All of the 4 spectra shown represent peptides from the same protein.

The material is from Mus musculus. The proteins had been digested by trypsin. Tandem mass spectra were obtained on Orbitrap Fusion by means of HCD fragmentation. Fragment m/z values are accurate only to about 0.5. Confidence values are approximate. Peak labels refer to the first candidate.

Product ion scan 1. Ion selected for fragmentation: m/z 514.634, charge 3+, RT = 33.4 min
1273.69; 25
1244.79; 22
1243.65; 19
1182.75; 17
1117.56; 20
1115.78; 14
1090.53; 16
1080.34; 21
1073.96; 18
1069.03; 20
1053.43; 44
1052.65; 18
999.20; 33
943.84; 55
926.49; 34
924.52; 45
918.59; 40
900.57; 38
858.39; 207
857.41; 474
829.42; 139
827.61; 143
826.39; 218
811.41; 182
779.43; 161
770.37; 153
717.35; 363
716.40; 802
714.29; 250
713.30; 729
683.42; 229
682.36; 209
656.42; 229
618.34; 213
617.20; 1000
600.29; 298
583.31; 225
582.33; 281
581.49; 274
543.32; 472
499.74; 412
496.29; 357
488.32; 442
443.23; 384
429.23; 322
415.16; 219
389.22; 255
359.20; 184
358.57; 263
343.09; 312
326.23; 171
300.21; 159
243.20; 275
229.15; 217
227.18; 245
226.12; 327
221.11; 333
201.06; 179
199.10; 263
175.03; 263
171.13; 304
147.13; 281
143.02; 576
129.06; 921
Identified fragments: 129.06 is y1-H2O | 143.02 is a2 | 147.13 is y1 | 171.13 is b2 | 243.20 is b5^2 | 359.20 is y6^2 | 389.22 is y3 | 415.16 is y7^2 | 488.32 is y4 | 582.33 is b6-H2O | 600.29 is b6 | 617.20 is y5 | 618.34 is y5 iso1 | 713.30 is b7 | 714.29 is b7 iso1 | 716.40 is y6 | 717.35 is y6 iso1 | 826.39 is b8 | 829.42 is y7 | 924.52 is y8-H2O | 1243.65 is y11
Potential peptides:
1. GLKEGDLIVEVNKK 0.99

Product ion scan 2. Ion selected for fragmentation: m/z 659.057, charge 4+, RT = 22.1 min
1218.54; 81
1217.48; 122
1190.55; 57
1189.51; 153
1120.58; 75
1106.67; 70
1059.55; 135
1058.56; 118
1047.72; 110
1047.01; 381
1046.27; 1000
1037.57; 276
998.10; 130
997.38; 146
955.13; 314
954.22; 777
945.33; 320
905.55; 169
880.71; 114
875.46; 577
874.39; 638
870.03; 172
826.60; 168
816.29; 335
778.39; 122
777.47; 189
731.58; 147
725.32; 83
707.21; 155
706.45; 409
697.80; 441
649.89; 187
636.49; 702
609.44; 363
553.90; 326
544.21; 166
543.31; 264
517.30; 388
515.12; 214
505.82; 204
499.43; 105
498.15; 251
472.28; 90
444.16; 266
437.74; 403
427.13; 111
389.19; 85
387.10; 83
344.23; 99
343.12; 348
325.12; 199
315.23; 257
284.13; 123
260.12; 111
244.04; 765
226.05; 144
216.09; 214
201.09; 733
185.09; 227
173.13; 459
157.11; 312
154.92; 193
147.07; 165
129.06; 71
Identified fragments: 129.06 is y1-H2O | 147.07 is y1 | 173.13 is a2 | 201.09 is b2 | 315.23 is b3 | 389.19 is y7^2 | 427.13 is b4-NH3 | 437.74 is y8^2 | 444.16 is b4 | 543.31 is b5 | 636.49 is y18^3 | 697.80 is y20^3 | 706.45 is y6 | 777.47 is y7 | 778.39 is y7 iso1 | 816.29 is b16^2 | 826.60 is y15^2 | 870.03 is y16^2 | 874.39 is y8 | 880.71 is b17^2 | 905.55 is y17^2 | 954.22 is y18^2 | 997.38 is y19^2 | 1046.27 is y20^2 | 1189.51 is b12-NH3 | 1190.55 is b12-NH3 iso1 | 1217.48 is y23^2
Potential peptides:
1. AENEVPSPASSHHSSNQPASLTEEK 0.99

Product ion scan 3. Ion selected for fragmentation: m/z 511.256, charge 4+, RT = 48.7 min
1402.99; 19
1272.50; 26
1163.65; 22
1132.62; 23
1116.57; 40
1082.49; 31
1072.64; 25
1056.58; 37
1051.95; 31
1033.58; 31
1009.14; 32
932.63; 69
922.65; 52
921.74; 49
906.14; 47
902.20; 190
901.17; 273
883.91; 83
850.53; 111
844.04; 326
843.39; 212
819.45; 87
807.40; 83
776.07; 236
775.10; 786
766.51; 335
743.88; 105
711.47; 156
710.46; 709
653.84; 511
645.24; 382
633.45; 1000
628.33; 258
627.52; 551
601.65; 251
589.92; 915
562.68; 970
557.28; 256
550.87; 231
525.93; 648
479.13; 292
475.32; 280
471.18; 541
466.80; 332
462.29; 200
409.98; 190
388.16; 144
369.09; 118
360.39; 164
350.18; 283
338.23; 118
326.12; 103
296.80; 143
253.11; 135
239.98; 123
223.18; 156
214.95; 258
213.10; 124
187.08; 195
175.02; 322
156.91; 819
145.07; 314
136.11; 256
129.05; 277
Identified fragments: 136.11 is immonium Y | 145.07 is b2 | 175.02 is y1 | 338.23 is y2 | 369.09 is b7^2 | 475.32 is y7^2 | 525.93 is y8^2 | 562.68 is y13^3 | 589.92 is y9^2 | 633.45 is y15^3 | 653.84 is y10^2 | 710.46 is y11^2 | 775.10 is y12^2 | 819.45 is y6-NH3 | 843.39 is y13^2 | 901.17 is y14^2 | 932.63 is y7-NH3 | 1033.58 is y8-NH3
Potential peptides:
1. GSPDHELQQTIRDNLYR 0.99

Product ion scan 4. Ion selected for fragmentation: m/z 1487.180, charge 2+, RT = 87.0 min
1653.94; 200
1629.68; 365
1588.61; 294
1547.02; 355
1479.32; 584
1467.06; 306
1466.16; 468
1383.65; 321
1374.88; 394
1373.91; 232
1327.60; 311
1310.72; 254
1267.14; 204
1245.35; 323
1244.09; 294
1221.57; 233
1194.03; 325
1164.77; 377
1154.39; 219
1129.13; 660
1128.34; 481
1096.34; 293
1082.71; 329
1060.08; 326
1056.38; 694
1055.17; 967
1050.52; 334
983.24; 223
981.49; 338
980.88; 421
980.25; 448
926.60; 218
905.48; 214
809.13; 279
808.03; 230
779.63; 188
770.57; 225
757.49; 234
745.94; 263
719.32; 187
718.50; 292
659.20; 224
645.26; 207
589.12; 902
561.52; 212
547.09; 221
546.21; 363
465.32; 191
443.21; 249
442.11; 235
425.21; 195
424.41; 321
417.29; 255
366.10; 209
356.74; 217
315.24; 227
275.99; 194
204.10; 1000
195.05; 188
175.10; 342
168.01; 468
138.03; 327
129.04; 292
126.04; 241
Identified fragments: 175.10 is y1 | 417.29 is y3 | 442.11 is b4 | 546.21 is y4 | 589.12 is b5 | 645.26 is y5 | 1050.52 is b9 | 1055.17 is y18^2 | 1128.34 is y19^2 | 1154.39 is y9-NH3
Potential peptides:
1. [-17.0265]-QDSQFEFKGPQAAQEQDFYTVELER 0.99

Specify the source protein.
Membrane-associated guanylate kinase, WW and PDZ domain-containing protein 1 (Magi1, Q6RHR9).

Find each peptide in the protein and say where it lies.
GSPDHELQQTIRDNLYR (123-139), GLKEGDLIVEVNKK (671-684), AENEVPSPASSHHSSNQPASLTEEK (924-948), QDSQFEFKGPQAAQEQDFYTVELER (1113-1137).

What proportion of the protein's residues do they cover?
The peptides cover 81 of the 1471 residues, i.e. 6%.